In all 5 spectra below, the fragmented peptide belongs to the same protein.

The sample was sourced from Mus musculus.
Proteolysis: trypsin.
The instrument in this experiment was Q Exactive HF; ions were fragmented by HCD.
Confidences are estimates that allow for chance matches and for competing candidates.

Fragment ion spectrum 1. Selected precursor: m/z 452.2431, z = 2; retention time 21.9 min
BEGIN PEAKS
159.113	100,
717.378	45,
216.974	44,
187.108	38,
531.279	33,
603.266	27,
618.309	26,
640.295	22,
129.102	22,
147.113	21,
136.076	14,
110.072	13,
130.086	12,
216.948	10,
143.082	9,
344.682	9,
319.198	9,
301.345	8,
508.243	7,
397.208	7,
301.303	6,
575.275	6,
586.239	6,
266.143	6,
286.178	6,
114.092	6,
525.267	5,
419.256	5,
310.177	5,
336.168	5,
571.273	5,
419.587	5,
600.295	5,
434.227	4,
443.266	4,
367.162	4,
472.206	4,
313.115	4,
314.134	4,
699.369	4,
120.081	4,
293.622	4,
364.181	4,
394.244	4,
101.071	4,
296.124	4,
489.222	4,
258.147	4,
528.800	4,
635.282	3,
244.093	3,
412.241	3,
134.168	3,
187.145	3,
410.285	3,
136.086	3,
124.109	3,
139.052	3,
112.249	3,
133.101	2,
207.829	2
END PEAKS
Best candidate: SVVSPDTAK
ID confidence: 0.99
Interpreted peaks:
BEGIN PEAKS
159.113	100 a2,
717.378	45 y7,
216.974	44 n/a,
187.108	38 b2,
531.279	33 y5,
603.266	27 n/a,
618.309	26 y6,
640.295	22 n/a,
129.102	22 y1-H2O,
147.113	21 y1,
136.076	14 n/a,
110.072	13 n/a,
130.086	12 y1-NH3,
216.948	10 n/a,
143.082	9 n/a,
344.682	9 n/a,
319.198	9 y3,
301.345	8 n/a,
508.243	7 n/a,
397.208	7 n/a,
301.303	6 n/a,
575.275	6 n/a,
586.239	6 n/a,
266.143	6 y5++,
286.178	6 b3,
114.092	6 n/a,
525.267	5 n/a,
419.256	5 n/a,
310.177	5 n/a,
336.168	5 n/a,
571.273	5 n/a,
419.587	5 n/a,
600.295	5 y6-H2O,
434.227	4 y4,
443.266	4 n/a,
367.162	4 n/a,
472.206	4 n/a,
313.115	4 n/a,
314.134	4 int PDT,
699.369	4 y7-H2O,
120.081	4 n/a,
293.622	4 n/a,
364.181	4 n/a,
394.244	4 n/a,
101.071	4 n/a,
296.124	4 int PDT-H2O,
489.222	4 n/a,
258.147	4 n/a,
528.800	4 n/a,
635.282	3 n/a,
244.093	3 n/a,
412.241	3 n/a,
134.168	3 n/a,
187.145	3 n/a,
410.285	3 n/a,
136.086	3 n/a,
124.109	3 n/a,
139.052	3 n/a,
112.249	3 n/a,
133.101	2 n/a,
207.829	2 n/a
END PEAKS

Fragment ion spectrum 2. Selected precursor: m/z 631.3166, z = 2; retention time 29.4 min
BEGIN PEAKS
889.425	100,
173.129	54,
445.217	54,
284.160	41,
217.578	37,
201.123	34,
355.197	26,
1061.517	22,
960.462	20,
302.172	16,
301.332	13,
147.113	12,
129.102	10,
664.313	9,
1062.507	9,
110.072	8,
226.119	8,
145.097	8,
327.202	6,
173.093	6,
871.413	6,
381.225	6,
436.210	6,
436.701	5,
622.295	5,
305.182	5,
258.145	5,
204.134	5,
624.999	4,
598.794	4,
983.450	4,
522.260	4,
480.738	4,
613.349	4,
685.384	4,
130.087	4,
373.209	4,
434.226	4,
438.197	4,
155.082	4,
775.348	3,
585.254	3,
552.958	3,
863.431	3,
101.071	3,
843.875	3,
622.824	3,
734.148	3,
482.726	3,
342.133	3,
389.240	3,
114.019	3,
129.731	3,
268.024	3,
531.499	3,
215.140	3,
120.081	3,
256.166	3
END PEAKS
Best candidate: SLTAPQTEETGK
ID confidence: 0.99
Interpreted peaks:
BEGIN PEAKS
889.425	100 y8,
173.129	54 a2,
445.217	54 y8++,
284.160	41 b3-H2O,
217.578	37 n/a,
201.123	34 b2,
355.197	26 b4-H2O,
1061.517	22 y10,
960.462	20 y9,
302.172	16 b3,
301.332	13 n/a,
147.113	12 y1,
129.102	10 y1-H2O,
664.313	9 y6,
1062.507	9 n/a,
110.072	8 n/a,
226.119	8 int PQ,
145.097	8 int TA-CO,
327.202	6 n/a,
173.093	6 int TA,
871.413	6 y8-H2O,
381.225	6 n/a,
436.210	6 y8-H2O++,
436.701	5 y8-NH3++,
622.295	5 n/a,
305.182	5 y3,
258.145	5 n/a,
204.134	5 y2,
624.999	4 n/a,
598.794	4 n/a,
983.450	4 n/a,
522.260	4 y10-H2O++,
480.738	4 y9++,
613.349	4 n/a,
685.384	4 n/a,
130.087	4 y1-NH3,
373.209	4 b4,
434.226	4 y4,
438.197	4 n/a,
155.082	4 int TA-H2O,
775.348	3 y7-NH3,
585.254	3 int PQTEE,
552.958	3 n/a,
863.431	3 n/a,
101.071	3 imm. Q,
843.875	3 n/a,
622.824	3 n/a,
734.148	3 n/a,
482.726	3 n/a,
342.133	3 n/a,
389.240	3 n/a,
114.019	3 n/a,
129.731	3 n/a,
268.024	3 n/a,
531.499	3 n/a,
215.140	3 int LT,
120.081	3 n/a,
256.166	3 n/a
END PEAKS

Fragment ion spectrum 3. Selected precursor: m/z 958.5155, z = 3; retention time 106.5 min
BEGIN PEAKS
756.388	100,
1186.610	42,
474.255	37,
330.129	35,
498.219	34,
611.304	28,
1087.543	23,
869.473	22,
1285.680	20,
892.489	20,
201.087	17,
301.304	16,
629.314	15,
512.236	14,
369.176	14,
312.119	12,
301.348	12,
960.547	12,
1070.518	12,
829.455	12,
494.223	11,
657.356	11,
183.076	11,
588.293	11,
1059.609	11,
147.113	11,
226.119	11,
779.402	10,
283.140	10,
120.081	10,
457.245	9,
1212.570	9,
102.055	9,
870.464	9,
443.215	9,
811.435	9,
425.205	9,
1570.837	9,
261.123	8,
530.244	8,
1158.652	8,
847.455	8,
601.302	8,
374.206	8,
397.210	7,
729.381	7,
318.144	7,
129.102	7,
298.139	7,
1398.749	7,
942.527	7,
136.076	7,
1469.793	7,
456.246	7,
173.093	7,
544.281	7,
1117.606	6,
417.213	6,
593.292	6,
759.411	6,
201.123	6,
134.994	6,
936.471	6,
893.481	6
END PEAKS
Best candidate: EAEISVPYLTSITALVVW[Dioxidation]LPANPTEK
ID confidence: 0.90
Interpreted peaks:
BEGIN PEAKS
756.388	100 y7,
1186.610	42 y10,
474.255	37 y4,
330.129	35 b3,
498.219	34 n/a,
611.304	28 b6-H2O,
1087.543	23 y9,
869.473	22 y8,
1285.680	20 y11,
892.489	20 n/a,
201.087	17 b2,
301.304	16 n/a,
629.314	15 b6,
512.236	14 b5-H2O,
369.176	14 n/a,
312.119	12 b3-H2O,
301.348	12 n/a,
960.547	12 n/a,
1070.518	12 y9-NH3,
829.455	12 n/a,
494.223	11 n/a,
657.356	11 n/a,
183.076	11 b2-H2O,
588.293	11 y5,
1059.609	11 n/a,
147.113	11 y1,
226.119	11 n/a,
779.402	10 n/a,
283.140	10 int PAN,
120.081	10 n/a,
457.245	9 n/a,
1212.570	9 n/a,
102.055	9 a1,
870.464	9 n/a,
443.215	9 b4,
811.435	9 n/a,
425.205	9 b4-H2O,
1570.837	9 y14,
261.123	8 int PY,
530.244	8 b5,
1158.652	8 n/a,
847.455	8 n/a,
601.302	8 n/a,
374.206	8 int PYL,
397.210	7 n/a,
729.381	7 n/a,
318.144	7 int VW[Dioxidation],
129.102	7 y1-H2O,
298.139	7 n/a,
1398.749	7 y12,
942.527	7 n/a,
136.076	7 imm. Y,
1469.793	7 y13,
456.246	7 y4-H2O,
173.093	7 a2,
544.281	7 y9++,
1117.606	6 n/a,
417.213	6 int VVW[Dioxidation],
593.292	6 n/a,
759.411	6 n/a,
201.123	6 int IS,
134.994	6 n/a,
936.471	6 n/a,
893.481	6 n/a
END PEAKS

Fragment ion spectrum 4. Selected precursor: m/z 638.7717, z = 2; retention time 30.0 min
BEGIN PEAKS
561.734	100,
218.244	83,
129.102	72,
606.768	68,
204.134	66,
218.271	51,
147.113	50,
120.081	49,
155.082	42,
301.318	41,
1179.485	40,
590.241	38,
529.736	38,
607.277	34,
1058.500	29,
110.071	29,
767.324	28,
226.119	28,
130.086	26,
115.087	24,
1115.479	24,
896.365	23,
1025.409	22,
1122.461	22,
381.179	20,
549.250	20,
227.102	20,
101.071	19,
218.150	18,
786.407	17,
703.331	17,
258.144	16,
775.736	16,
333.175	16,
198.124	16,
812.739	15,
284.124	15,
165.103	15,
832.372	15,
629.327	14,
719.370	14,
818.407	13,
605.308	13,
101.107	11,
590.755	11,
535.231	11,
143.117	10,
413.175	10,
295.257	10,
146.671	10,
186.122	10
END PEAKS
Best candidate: PGPEEAM[Oxidation]SEEGK
ID confidence: 0.99
Interpreted peaks:
BEGIN PEAKS
561.734	100 y10++,
218.244	83 n/a,
129.102	72 y1-H2O,
606.768	68 precursor-CH4SO++,
204.134	66 y2,
218.271	51 n/a,
147.113	50 y1,
120.081	49 n/a,
155.082	42 b2,
301.318	41 n/a,
1179.485	40 y11,
590.241	38 y11++,
529.736	38 y10-CH4SO++,
607.277	34 n/a,
1058.500	29 n/a,
110.071	29 n/a,
767.324	28 y7,
226.119	28 n/a,
130.086	26 y1-NH3,
115.087	24 n/a,
1115.479	24 y11-CH4SO,
896.365	23 y8,
1025.409	22 y9,
1122.461	22 y10,
381.179	20 b4,
549.250	20 y5,
227.102	20 n/a,
101.071	19 n/a,
218.150	18 n/a,
786.407	17 n/a,
703.331	17 n/a,
258.144	16 n/a,
775.736	16 n/a,
333.175	16 y3,
198.124	16 n/a,
812.739	15 n/a,
284.124	15 int GPE,
165.103	15 n/a,
832.372	15 y8-CH4SO,
629.327	14 n/a,
719.370	14 n/a,
818.407	13 n/a,
605.308	13 n/a,
101.107	11 imm. K,
590.755	11 n/a,
535.231	11 n/a,
143.117	10 n/a,
413.175	10 n/a,
295.257	10 n/a,
146.671	10 n/a,
186.122	10 y2-H2O
END PEAKS

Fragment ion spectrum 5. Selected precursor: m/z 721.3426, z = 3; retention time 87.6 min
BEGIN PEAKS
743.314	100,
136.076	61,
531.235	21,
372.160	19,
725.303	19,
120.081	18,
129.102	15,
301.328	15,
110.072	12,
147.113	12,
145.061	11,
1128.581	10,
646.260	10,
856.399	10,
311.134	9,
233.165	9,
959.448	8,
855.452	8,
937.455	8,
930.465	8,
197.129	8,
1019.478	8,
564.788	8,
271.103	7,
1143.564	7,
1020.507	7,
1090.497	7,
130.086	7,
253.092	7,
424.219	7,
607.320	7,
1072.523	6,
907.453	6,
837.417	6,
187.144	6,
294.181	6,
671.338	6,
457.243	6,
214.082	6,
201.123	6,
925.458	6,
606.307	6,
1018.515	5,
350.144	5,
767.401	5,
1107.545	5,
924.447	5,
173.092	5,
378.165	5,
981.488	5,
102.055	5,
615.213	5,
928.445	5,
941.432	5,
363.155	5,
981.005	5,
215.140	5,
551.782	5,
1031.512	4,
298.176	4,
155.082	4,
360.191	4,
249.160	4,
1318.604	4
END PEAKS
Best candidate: GSSGPPVYVDLAYIPN[Deamidated]HCSGK
ID confidence: 0.99
Interpreted peaks:
BEGIN PEAKS
743.314	100 y7,
136.076	61 imm. Y,
531.235	21 y5,
372.160	19 y7++,
725.303	19 y7-H2O,
120.081	18 n/a,
129.102	15 y1-H2O,
301.328	15 n/a,
110.072	12 imm. H,
147.113	12 y1,
145.061	11 b2,
1128.581	10 n/a,
646.260	10 y6,
856.399	10 y8,
311.134	9 n/a,
233.165	9 n/a,
959.448	8 b10,
855.452	8 n/a,
937.455	8 y17++,
930.465	8 n/a,
197.129	8 int PV,
1019.478	8 n/a,
564.788	8 n/a,
271.103	7 b4-H2O,
1143.564	7 b12,
1020.507	7 n/a,
1090.497	7 y10,
130.086	7 y1-NH3,
253.092	7 int N[Deamidated]H,
424.219	7 n/a,
607.320	7 n/a,
1072.523	6 b11,
907.453	6 n/a,
837.417	6 n/a,
187.144	6 n/a,
294.181	6 int PPV,
671.338	6 int PPVYVD,
457.243	6 int PPVY,
214.082	6 b3-H2O,
201.123	6 n/a,
925.458	6 n/a,
606.307	6 n/a,
1018.515	5 n/a,
350.144	5 int PN[Deamidated]H,
767.401	5 n/a,
1107.545	5 n/a,
924.447	5 n/a,
173.092	5 n/a,
378.165	5 int YVD,
981.488	5 n/a,
102.055	5 n/a,
615.213	5 n/a,
928.445	5 y17-H2O++,
941.432	5 b10-H2O,
363.155	5 y7-H2O++,
981.005	5 n/a,
215.140	5 n/a,
551.782	5 n/a,
1031.512	4 n/a,
298.176	4 n/a,
155.082	4 int GP,
360.191	4 int PVY,
249.160	4 n/a,
1318.604	4 y12
END PEAKS

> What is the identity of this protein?
Microtubule-associated protein 1A (Map1a, Q9QYR6).